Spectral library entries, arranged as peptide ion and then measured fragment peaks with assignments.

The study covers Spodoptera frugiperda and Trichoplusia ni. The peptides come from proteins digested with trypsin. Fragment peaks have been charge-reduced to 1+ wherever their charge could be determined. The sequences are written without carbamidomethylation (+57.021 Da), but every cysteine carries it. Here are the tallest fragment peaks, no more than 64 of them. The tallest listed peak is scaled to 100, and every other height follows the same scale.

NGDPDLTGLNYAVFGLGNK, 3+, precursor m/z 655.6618
```text
(1722.245 | 14)
(1309.659 | 62)
(1212.591 | 18)
(1162.658 | 31)
(1082.540 | 91)
(971.443 | 17)
(970.464 | 24)
(969.488 | 22)
(968.517 | 17) <y9+>
(805.459 | 69) <y8+>
(734.420 | 38) <y7+>
(647.330 | 11)
(635.352 | 81) <y6+>
(613.284 | 14)
(612.268 | 14) <b6+>
(495.789 | 19)
(488.285 | 46) <y5+>
(341.219 | 94)
(340.187 | 19)
(333.176 | 13)
(326.173 | 11) <PDL internal>
(318.179 | 15) <y3+>
(287.098 | 18) <b3+>
(244.166 | 15)
(233.165 | 15)
(227.102 | 100)
(218.152 | 19)
(217.134 | 12)
(209.639 | 10)
(199.107 | 73)
(178.254 | 10)
(178.238 | 19)
(178.208 | 21)
(172.072 | 18) <b2+>
(166.705 | 10)
(147.114 | 14) <y1+>
(143.117 | 9)
(136.076 | 64) <imm. Y>
(135.750 | 8)
(130.087 | 12) <y1-NH3+>
(129.102 | 24) <y1-H2O+>
(120.081 | 56) <imm. F>
```
Probability correct: 99%

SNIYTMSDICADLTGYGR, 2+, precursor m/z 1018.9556
```text
(1723.750 | 12)
(1722.708 | 34)
(1559.688 | 90) <y14+>
(1460.652 | 12)
(1458.632 | 64) <y13+>
(1329.571 | 11)
(1327.605 | 100) <y12+>
(1240.559 | 45) <y11+>
(1125.545 | 44) <y10+>
(1012.447 | 65) <y9+>
(852.418 | 12) <y8+>
(684.330 | 9)
(666.363 | 29) <y6+>
(315.166 | 36) <b3+>
(310.269 | 10)
(265.118 | 9) <YT internal>
(205.098 | 9)
(202.083 | 96) <b2+>
(201.383 | 8)
(171.942 | 7)
(162.885 | 7)
(143.420 | 6)
(141.733 | 6)
(127.199 | 6)
(125.548 | 6)
(122.543 | 6)
```
Probability correct: 99%

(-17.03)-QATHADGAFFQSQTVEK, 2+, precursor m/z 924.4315
```text
(1427.688 | 30) <y13+>
(1357.658 | 23)
(1356.631 | 31) <y12+>
(1241.642 | 17)
(1157.512 | 60) <b11+>
(1029.435 | 23) <b10+>
(966.495 | 42) <y8+>
(915.929 | 22) <p-NH3++>
(906.408 | 19)
(882.377 | 86) <b9+>
(866.590 | 19)
(736.300 | 18)
(735.309 | 79) <b8+>
(691.354 | 18) <y6+>
(607.246 | 56) <b6+>
(492.219 | 26) <b5+>
(476.270 | 19) <y4+>
(421.186 | 100) <b4+>
(393.189 | 76) <a4+>
(276.156 | 14) <y2+>
(263.680 | 15)
(258.146 | 15) <y2-H2O+>
(240.133 | 15)
(147.113 | 25) <y1+>
(129.102 | 15) <y1-H2O+>
```
Probability correct: 99%

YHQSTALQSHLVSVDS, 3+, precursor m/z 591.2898
```text
(1452.728 | 25) <b13+>
(1434.713 | 81) <b13-H2O+>
(1367.711 | 3)
(1365.693 | 45) <b12+>
(1337.695 | 5) <a12+>
(1307.664 | 4)
(1266.621 | 63) <b11+>
(1239.635 | 14) <y12-NH3+>
(1238.647 | 3) <y12-H2O+>
(1153.583 | 3)
(1153.537 | 59) <b10+>
(1136.519 | 15) <b10-NH3+>
(1135.581 | 7)
(1134.603 | 10)
(1125.546 | 31) <a10+>
(1117.590 | 3)
(1108.520 | 4)
(1103.564 | 5)
(1065.573 | 10)
(1048.527 | 3)
(1016.477 | 17) <b9+>
(998.472 | 3) <b9-H2O+>
(966.507 | 3)
(949.474 | 3)
(937.505 | 9)
(933.457 | 9)
(866.437 | 5)
(853.415 | 3)
(839.411 | 7)
(838.437 | 5)
(834.388 | 36)
(833.912 | 8) <b15++>
(825.416 | 8) <y8-H2O+>
(801.387 | 11) <b7+>
(776.403 | 3) <b14++>
(767.398 | 11) <b14-H2O++>
(752.384 | 4)
(719.355 | 9)
(711.351 | 16)
(709.851 | 3)
(700.343 | 3)
(688.302 | 16) <b6+>
(683.356 | 10) <b12++>
(670.298 | 8) <b6-H2O+>
(645.326 | 4)
(636.323 | 6)
(619.813 | 9)
(598.266 | 23)
(568.272 | 10) <b10-H2O++>
(495.744 | 5)
(429.188 | 25) <b3+>
(391.182 | 5)
(338.182 | 3) <SHL internal>
(301.130 | 100) <b2+>
(284.102 | 15)
(273.135 | 14) <a2+>
(221.077 | 49) <y2+>
(215.102 | 5) <b3++>
(203.066 | 38) <y2-H2O+>
(187.108 | 8) <VS internal>
(186.039 | 5)
(166.061 | 8)
(159.113 | 9) <VS-CO internal>
(136.076 | 8) <imm. Y>
```
Probability correct: 99%

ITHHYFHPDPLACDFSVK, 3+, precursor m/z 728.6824
```text
(1635.845 | 7)
(1248.596 | 22) <y11+>
(1148.527 | 49) <b9+>
(1120.549 | 95)
(1036.521 | 100) <y9+>
(1036.504 | 20)
(939.472 | 12) <y8+>
(936.451 | 11) <b7+>
(916.922 | 9) <y15++>
(908.445 | 17)
(863.408 | 7)
(826.372 | 18) <y7+>
(799.381 | 9) <b6+>
(797.349 | 11)
(755.332 | 9) <y6+>
(723.342 | 9)
(624.815 | 7)
(573.724 | 6)
(480.285 | 13) <y4+>
(467.705 | 11)
(448.196 | 9) <HYF internal>
(352.197 | 8) <b3+>
(334.187 | 7) <b3-H2O+>
(303.198 | 6)
(259.337 | 6)
(258.144 | 6)
(249.917 | 5)
(246.183 | 6) <y2+>
(213.087 | 11) <PD internal>
(212.029 | 6)
(187.145 | 5) <a2+>
(178.211 | 19)
(166.946 | 5)
(147.420 | 8)
(147.413 | 30)
(147.113 | 21) <y1+>
(137.535 | 5)
(130.087 | 10) <y1-NH3+>
(129.102 | 25) <y1-H2O+>
(125.261 | 5)
(124.940 | 4)
(120.081 | 9) <imm. F>
```
Probability correct: 99%